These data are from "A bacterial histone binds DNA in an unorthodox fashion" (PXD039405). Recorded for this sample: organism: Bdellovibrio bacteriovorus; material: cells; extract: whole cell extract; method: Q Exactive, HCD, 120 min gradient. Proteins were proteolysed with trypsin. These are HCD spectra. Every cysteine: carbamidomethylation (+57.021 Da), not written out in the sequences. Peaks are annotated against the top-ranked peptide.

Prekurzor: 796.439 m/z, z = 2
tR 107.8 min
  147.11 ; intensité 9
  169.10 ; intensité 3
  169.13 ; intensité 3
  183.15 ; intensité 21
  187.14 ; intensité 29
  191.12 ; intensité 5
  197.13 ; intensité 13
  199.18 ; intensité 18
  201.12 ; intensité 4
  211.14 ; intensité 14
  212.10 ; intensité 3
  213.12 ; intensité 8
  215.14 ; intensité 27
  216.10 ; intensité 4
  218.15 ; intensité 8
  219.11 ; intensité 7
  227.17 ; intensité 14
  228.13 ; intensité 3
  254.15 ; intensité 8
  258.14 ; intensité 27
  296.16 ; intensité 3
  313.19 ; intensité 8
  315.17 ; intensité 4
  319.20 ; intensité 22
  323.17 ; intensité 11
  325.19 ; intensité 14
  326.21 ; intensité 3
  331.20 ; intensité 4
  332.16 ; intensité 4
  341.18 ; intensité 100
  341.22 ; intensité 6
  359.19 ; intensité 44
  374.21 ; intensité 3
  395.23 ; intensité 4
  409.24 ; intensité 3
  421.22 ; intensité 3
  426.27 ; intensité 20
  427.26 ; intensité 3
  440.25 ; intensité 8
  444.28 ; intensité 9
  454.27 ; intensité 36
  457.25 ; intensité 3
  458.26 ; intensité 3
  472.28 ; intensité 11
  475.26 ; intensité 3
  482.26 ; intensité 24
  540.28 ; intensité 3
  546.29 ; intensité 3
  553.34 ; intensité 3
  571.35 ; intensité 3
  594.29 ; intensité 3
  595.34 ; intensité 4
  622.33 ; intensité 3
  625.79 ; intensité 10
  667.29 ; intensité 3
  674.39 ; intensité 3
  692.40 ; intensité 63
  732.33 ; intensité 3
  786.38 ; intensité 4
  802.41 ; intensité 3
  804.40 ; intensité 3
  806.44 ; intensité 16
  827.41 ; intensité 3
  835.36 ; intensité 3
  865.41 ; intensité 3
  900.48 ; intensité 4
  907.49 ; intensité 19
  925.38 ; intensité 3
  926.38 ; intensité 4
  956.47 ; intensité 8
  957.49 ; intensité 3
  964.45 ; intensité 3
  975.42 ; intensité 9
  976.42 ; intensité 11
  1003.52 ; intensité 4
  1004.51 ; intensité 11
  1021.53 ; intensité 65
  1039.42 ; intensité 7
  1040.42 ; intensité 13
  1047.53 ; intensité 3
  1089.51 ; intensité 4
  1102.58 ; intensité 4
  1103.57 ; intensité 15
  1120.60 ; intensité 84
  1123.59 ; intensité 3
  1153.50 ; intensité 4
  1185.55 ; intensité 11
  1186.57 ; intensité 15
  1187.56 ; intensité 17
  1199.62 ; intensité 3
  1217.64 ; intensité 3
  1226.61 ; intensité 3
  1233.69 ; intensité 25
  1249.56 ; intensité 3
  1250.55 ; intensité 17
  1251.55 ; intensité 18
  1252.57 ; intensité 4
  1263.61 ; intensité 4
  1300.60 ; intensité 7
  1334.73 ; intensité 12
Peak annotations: 147.11: y1, 218.15: y2, 319.20: y3, 482.26: y4, 595.34: y5, 692.40: y6, 806.44: y7, 907.49: y8, 1021.53: y9, 1120.60: y10, 1233.69: y11, 1334.73: y12, 258.14: b3, 359.19: b4, 472.28: b5, 571.35: b6, 900.48: b9, 201.12: y2-17, 674.39: y6-18, 1003.52: y9-18, 1004.51: y9-17, 1102.58: y10-18, 1103.57: y10-17, 341.18: b4-18, 454.27: b5-18, 553.34: b6-18, 331.20: a4, 444.28: a5, 183.15: int. PL-28, 187.14: int. LT-28, 197.13: int. LT-18, 211.14: int. PL, 212.10: int. NP, 215.14: int. LT, 216.10: int. NT, 315.17: int. VNT, 325.19: int. NPL, 374.21: int. PLY, 546.29: int. PLYTA
Sequence: SGLTIVNTNPLYTAK (high, 99%)
Elemental formula: C71H118N18O23; Share of listed intensity explained: 67%; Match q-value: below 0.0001; Precursor neutral mass: 1590.863 Da